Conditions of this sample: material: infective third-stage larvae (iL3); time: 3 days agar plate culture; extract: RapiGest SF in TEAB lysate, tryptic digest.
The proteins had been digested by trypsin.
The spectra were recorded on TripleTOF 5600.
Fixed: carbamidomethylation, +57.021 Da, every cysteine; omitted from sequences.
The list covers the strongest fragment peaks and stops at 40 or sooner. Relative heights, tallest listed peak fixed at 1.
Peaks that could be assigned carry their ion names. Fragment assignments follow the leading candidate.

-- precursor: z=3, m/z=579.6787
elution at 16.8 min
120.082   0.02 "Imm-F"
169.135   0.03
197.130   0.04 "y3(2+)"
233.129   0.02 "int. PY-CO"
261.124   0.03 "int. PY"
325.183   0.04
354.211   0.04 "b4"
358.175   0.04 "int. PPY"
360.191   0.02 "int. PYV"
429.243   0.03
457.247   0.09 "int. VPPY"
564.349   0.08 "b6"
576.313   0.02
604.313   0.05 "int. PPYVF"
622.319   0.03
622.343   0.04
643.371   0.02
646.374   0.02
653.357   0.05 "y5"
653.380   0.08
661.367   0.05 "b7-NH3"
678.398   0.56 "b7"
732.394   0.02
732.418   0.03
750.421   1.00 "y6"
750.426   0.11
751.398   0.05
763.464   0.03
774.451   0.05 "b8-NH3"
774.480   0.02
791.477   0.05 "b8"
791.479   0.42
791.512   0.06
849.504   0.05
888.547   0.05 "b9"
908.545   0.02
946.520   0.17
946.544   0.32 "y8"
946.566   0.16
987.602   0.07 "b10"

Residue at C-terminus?
Lysine (K).

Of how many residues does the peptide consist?
The peptide has 16 residues.

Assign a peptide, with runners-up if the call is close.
{"KGPAPLNLPVPPYVFK": "99%"}

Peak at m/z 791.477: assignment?
The peak at m/z 791.477 comes from b8, that is, the first 8 residues (KGPAPLNL), charge 1+.

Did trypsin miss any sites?
missed=1; after K1.

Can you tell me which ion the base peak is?
m/z 750.421 is due to y6, that is, the last 6 residues (PPYVFK), charge 1+.